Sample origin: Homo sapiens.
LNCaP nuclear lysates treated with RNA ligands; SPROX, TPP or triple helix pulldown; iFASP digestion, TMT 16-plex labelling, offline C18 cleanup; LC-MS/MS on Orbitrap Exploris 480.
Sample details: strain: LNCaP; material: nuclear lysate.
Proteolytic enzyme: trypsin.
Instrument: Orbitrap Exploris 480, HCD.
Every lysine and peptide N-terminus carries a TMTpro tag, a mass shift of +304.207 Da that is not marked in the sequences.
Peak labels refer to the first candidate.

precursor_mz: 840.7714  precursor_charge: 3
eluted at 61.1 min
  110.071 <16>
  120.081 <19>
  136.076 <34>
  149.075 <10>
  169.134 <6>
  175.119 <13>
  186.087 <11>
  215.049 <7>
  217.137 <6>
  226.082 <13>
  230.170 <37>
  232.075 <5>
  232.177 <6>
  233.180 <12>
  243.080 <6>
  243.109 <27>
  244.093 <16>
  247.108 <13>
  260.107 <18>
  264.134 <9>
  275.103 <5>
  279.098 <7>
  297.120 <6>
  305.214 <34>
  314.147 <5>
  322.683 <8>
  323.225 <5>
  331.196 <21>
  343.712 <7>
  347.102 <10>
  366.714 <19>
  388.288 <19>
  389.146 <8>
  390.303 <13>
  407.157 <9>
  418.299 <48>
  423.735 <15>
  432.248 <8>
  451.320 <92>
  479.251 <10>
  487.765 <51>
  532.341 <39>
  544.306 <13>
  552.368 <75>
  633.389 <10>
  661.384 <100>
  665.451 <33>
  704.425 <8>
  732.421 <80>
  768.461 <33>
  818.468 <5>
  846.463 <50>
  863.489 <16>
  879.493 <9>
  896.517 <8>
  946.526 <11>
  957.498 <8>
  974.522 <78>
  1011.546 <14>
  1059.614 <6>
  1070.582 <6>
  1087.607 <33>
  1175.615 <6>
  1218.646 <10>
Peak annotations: 136.076 imm. Y; 186.087 int AN; 226.082 int NE-H2O; 232.075 int QC; 243.109 int NQ; 244.093 int NE; 260.107 int MQ; 279.098 int YD; 305.214 intact tag; 314.147 int ANQ; 347.102 int DQC; 390.303 a1; 407.157 int QYD; 418.299 b1; 451.320 y1; 532.341 b2; 552.368 y2; 633.389 a3; 661.384 b3; 665.451 y3; 704.425 a4; 732.421 b4; 768.461 y4; 818.468 a5; 846.463 b5; 879.493 y5-NH3; 896.517 y5; 946.526 a6; 957.498 b6-NH3; 974.522 b6; 1011.546 y6; 1059.614 a7; 1070.582 b7-NH3; 1087.607 b7; 1218.646 b8
Leading candidate: INEANQLMQYDQCLTK
Match probability: 99%
Modifications: only the fixed ones
Formula: C96[13C]14H180N24[15N]4O34S2
Calculated monoisotopic mass: 2519.3009 Da
Precursor error: -3.4 ppm
Intensity explained: 72%
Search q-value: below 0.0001
From protein: N-acetylgalactosaminyltransferase 7 (GALNT7, Q86SF2)
Species: Homo sapiens
Order not fixed by the main ion series: Q9-Y10